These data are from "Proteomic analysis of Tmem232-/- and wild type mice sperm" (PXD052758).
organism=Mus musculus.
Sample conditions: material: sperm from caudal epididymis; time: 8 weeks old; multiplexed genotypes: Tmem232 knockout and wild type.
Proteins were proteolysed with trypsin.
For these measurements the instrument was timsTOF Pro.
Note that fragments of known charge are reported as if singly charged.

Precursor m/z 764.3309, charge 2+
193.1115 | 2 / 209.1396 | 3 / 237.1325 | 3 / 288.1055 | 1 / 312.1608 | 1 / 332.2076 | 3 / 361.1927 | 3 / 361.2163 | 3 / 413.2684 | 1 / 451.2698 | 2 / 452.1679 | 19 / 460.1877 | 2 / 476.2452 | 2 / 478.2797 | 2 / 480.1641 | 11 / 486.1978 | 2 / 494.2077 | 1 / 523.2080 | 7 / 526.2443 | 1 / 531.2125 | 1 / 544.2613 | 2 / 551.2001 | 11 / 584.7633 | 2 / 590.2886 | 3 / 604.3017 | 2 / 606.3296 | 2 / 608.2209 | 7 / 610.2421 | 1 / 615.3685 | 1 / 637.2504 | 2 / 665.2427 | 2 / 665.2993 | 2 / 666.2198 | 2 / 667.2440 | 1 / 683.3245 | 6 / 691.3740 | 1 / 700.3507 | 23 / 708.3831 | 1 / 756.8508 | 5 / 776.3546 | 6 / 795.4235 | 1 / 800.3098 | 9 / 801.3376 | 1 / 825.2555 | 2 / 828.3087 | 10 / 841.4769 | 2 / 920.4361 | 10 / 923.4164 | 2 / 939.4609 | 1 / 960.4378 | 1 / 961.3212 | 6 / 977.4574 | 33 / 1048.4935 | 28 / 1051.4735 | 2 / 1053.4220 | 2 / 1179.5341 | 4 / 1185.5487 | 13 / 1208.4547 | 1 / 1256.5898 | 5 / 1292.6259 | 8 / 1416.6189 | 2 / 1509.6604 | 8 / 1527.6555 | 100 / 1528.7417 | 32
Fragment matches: 1527.6555 precursor, 977.4574 y8, 1048.4935 y9, 700.3507 y5, 452.1679 a4, 1185.5487 y10, 551.2001 b5, 480.1641 b4, 920.4361 y7, 828.3087 b8, 800.3098 a8, 608.2209 b6, 523.2080 a5, 683.3245 y5-17, 1256.5898 y11, 361.1927 y2, 665.2427 b7, 1053.4220 b10, 637.2504 a7, 1416.6189 y12, 584.7633 y10-17^2, 960.4378 y8-17
Call: [Gln->pyro-Glu]-QC[Carbamidomethyl]AHAGGYPQNWR
Confidence in the match: near certain, 99%
PTMs: cyclisation to pyroglutamate on the N-terminus and carbamidomethylation on C2; Calculated monoisotopic mass: 1526.6473 Da; Intensity explained: 70%; Cleavages seen: 10 of 12; From protein: Mucin-2 (Muc5b, E9Q5I3); Protein positions: 312-324; Precursor neutral mass: 1526.647 Da